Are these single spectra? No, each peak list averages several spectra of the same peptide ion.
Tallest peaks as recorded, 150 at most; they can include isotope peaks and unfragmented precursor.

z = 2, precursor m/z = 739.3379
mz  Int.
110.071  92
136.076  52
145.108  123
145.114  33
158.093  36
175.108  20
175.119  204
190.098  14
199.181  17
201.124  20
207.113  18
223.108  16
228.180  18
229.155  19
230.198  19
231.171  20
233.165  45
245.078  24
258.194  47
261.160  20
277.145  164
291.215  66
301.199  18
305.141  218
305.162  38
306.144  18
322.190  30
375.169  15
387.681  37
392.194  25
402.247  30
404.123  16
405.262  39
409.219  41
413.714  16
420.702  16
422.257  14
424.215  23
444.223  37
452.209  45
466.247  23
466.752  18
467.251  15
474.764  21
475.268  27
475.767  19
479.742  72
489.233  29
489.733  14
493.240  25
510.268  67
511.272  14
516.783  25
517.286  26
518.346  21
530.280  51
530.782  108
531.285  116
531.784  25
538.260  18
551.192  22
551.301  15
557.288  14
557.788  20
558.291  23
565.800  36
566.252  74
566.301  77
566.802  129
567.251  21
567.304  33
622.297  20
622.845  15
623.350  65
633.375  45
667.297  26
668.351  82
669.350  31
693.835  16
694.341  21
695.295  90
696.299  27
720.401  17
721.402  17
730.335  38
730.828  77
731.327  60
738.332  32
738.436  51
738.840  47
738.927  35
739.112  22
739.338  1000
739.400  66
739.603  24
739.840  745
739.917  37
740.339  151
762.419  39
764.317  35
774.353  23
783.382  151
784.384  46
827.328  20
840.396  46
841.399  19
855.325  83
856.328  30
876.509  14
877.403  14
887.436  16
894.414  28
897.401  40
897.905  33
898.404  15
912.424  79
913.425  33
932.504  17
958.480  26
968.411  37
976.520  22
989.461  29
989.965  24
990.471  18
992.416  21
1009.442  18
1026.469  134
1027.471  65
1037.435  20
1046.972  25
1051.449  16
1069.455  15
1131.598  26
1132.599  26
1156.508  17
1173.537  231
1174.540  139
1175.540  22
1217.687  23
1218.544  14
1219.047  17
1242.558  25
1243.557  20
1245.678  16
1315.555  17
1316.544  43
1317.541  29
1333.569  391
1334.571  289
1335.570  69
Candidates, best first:
#1 (+144.10)-C(+57.02)FNEC(+57.02)ITSFR [very high]
Elemental formula: C60[13C]3H96N17[15N]O19S2
Calculated mass: 1476.6612 Da
Intensity explained: 55%
Residues whose order the peaks leave open: none
Labelled peaks: y(1) 175.119 | y(2) 322.190 | y(3) 409.219 | y(4) 510.268 | y(5) 623.350 | y(6) 783.382 | y(6)(2+) 392.194 | y(7) 912.424 | y(8) 1026.469 | y(9) 1173.537 | b(1) 305.141 | b(2) 452.209 | b(3) 566.252 | b(4) 695.295 | b(5) 855.325 | b(6) 968.411 | b(7) 1069.455 | y(1)-NH3 158.093 | y(2)-NH3 305.162 | y(4)-NH3 493.240 | y(7)-H2O 894.414 | y(8)-NH3 1009.442 | b(7)-H2O 1051.449 | a(1) 277.145 | a(2) 424.215 | a(3) 538.260 | a(4) 667.297 | a(5) 827.328 | parent-H2O(2+) 730.335 | parent-NH3(2+) 730.828 | parent(2+) 739.338 | int. C(+57.02)IT 375.169 | int. NEC(+57.02) 404.123 | int. FNEC(+57.02) 551.192 | intact tag 145.108 | b(1) 13C 306.144 | y(4) 13C 511.272 | b(3) 13C 567.251 | b(4) 13C 696.299 | parent-NH3(2+) 13C 731.327 | parent(2+) 13C 739.840 | parent(2+) 13C2 740.339 | y(6) 13C 784.384 | b(5) 13C 856.328 | y(7) 13C 913.425 | y(8) 13C 1027.471 | y(9) 13C 1174.540 | y(9) 13C2 1175.540

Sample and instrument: Source organism: Plasmodium falciparum. The fragments were produced by HCD.